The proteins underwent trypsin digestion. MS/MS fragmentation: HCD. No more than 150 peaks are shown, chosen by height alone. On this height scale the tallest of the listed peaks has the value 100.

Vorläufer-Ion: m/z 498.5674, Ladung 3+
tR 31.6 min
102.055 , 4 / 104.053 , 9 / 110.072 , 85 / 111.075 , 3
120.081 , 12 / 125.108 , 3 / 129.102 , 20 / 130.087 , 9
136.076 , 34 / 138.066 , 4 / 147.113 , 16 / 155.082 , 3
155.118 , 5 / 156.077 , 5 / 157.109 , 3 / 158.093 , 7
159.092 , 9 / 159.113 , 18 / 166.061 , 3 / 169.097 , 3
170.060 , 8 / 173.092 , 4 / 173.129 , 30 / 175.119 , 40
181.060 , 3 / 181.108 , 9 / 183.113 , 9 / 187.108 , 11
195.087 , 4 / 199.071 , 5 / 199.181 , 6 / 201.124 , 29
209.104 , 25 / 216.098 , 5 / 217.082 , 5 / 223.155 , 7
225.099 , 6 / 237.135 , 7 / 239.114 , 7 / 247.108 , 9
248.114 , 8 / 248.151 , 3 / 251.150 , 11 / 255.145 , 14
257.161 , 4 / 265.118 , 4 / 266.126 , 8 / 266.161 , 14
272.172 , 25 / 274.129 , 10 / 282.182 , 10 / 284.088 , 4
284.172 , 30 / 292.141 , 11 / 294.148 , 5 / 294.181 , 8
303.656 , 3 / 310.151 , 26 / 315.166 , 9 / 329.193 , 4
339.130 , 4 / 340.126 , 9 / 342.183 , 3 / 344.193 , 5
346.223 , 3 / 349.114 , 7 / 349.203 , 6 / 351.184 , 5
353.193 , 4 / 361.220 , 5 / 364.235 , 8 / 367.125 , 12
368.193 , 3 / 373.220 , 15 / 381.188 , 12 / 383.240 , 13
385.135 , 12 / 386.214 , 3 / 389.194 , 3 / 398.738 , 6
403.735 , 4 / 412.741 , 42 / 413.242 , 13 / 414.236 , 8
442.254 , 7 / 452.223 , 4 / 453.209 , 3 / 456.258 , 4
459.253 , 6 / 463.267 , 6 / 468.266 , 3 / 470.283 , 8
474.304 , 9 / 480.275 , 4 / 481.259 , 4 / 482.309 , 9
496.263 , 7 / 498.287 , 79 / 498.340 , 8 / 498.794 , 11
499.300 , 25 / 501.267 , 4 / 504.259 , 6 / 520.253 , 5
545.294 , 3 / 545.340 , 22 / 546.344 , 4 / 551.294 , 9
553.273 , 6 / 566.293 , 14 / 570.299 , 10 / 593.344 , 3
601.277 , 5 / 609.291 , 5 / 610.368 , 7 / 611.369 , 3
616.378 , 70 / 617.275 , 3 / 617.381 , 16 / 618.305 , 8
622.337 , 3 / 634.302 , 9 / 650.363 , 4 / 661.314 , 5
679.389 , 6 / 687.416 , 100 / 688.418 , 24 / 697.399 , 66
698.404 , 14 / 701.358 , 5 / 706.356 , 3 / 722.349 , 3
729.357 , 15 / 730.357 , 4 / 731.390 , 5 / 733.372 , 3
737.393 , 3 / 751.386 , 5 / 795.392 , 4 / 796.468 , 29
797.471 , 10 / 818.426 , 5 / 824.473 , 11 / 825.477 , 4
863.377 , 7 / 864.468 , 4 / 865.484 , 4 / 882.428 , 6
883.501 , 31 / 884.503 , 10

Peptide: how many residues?
Residue count: 12.

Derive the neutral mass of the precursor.
By the relation M = (m/z − 1.00728) × 3, M is 1492.680 Da.

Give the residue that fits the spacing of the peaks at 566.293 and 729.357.
Delta = 163.064; match: tyrosine (Y) (residue mass 163.063).

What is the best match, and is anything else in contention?
LLHSDYM(+15.99)NMTPR (0.95)

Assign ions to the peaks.
175.119 [y1], 272.172 [y2], 373.220 [y3], 504.259 [y4], 618.305 [y5], 364.235 [b3], 566.293 [b5], 729.357 [b6], 157.109 [y1-H2O], 158.093 [y1-NH3], 255.145 [y2-NH3], 601.277 [y5-NH3], 346.223 [b3-H2O], 199.181 [a2], 701.358 [a6], 340.126 [int(HSD)], 453.209 [int(LHSD)], 104.053 [M immonium], 110.072 [H immonium], 136.076 [Y immonium], 111.075 [H immonium isotope], 730.357 [b6 isotope]

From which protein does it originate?
T-cell-specific surface glycoprotein CD28 (CD28, P10747, Homo sapiens), residues 186 to 197.

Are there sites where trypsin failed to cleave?
No, none.

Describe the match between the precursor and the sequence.
theoretical_mz=498.5674; error=+0.1 ppm.

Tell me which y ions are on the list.
y1, y2, y3, y4 and y5.